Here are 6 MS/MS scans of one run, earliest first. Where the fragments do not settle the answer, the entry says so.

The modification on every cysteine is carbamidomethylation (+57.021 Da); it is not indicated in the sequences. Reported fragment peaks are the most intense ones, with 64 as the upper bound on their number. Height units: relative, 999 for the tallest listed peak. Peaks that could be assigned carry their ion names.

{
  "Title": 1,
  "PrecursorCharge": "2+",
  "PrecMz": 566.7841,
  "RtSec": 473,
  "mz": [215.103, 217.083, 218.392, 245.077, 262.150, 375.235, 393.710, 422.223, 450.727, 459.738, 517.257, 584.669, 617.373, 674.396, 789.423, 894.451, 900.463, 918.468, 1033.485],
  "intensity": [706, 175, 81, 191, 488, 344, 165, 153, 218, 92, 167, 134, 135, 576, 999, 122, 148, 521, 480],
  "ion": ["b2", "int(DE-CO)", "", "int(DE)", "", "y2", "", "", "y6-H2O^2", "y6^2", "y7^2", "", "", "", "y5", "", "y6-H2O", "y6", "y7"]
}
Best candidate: VDEEERK(lac)R
Certainty: 0.90
Formula: C45H77N15O19 | Mass error: +1.4 ppm | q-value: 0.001 | Source protein: Poly(A)-specific ribonuclease PARN (PARN, O95453) | Order taken from the database: E4-R6, K7-R8

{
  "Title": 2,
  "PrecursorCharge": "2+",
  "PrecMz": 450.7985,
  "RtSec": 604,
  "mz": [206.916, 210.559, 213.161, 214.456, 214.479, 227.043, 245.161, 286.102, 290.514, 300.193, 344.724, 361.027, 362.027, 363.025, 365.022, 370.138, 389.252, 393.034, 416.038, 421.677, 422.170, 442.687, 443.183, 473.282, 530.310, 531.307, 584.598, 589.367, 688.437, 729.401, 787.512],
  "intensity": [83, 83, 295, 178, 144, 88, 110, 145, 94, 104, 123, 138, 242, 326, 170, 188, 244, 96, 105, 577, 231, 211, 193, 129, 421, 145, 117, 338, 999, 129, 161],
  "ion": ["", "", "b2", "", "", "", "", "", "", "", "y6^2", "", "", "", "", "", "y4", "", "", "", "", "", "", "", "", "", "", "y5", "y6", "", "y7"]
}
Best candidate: LVVK(lac)GGKK
Certainty: 0.70

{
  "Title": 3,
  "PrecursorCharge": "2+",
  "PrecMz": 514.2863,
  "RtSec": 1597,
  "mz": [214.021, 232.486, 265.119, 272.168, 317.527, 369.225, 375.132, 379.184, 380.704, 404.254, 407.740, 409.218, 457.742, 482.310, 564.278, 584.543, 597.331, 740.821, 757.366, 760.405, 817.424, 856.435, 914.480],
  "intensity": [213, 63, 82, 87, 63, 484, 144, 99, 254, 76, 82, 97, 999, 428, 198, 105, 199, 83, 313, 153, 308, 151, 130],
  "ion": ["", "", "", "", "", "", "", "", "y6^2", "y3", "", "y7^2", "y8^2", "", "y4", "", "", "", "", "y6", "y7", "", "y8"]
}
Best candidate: IPGPVCK(lac)GK
Certainty: 0.80
Also possible: IPGPVCKGK(lac), 0.05
Positional isomers that this scan does not fully resolve.
Source protein: Ribosome biogenesis protein BRX1 homolog (BRIX1, Q8TDN6)

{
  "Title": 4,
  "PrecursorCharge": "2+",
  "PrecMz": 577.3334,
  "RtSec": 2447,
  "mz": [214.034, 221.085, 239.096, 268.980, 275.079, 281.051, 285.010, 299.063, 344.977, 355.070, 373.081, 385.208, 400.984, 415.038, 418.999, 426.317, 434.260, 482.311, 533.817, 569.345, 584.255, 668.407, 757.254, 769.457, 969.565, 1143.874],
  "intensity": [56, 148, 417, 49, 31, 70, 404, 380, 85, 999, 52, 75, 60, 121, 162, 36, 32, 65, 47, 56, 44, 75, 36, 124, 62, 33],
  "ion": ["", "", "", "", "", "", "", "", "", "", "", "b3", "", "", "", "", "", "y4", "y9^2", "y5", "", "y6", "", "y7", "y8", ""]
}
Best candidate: SPK(lac)TVSPPIR
Certainty: 0.40

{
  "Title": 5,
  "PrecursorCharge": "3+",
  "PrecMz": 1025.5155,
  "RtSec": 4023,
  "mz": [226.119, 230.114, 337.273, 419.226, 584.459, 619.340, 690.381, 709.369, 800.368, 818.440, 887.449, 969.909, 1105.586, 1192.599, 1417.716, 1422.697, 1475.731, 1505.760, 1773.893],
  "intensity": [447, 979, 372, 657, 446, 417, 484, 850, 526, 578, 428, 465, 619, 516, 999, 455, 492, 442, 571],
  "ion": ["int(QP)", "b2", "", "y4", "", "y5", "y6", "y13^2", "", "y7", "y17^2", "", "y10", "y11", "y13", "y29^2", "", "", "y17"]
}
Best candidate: TQPSSGVDSAVGTLPATSPQSTSVQAK(lac)GTNK isolated at M+1
Certainty: 0.40

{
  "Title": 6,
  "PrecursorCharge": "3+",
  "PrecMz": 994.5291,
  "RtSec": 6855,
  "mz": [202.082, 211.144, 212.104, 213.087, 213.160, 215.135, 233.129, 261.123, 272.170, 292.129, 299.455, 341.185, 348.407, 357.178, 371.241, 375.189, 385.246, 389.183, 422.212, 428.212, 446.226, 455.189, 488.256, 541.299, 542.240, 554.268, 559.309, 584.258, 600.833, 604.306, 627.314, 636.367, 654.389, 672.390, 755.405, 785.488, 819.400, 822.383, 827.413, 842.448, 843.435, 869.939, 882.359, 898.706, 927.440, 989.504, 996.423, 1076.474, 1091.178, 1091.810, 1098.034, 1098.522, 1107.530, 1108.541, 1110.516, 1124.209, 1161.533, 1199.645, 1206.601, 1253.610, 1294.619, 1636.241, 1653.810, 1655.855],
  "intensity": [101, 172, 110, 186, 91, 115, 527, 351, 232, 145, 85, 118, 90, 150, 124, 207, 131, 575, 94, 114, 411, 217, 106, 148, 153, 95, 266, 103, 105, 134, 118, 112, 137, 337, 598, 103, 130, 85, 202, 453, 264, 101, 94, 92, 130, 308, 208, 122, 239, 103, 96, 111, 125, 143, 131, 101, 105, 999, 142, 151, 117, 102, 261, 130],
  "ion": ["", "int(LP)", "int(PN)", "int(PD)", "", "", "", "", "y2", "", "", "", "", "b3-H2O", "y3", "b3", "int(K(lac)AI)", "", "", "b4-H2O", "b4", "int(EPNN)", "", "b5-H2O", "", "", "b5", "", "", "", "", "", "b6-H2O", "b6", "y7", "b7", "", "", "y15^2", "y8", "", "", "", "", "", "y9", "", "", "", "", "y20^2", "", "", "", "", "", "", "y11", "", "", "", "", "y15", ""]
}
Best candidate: SSK(lac)AILLPDLSEPNNEPLFSPASEVPR isolated at M+2
Certainty: 0.40

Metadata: Material from Homo sapiens was analysed. The peptides come from proteins digested with trypsin. The mass spectrometer used was Q Exactive HF, with HCD as the fragmentation method.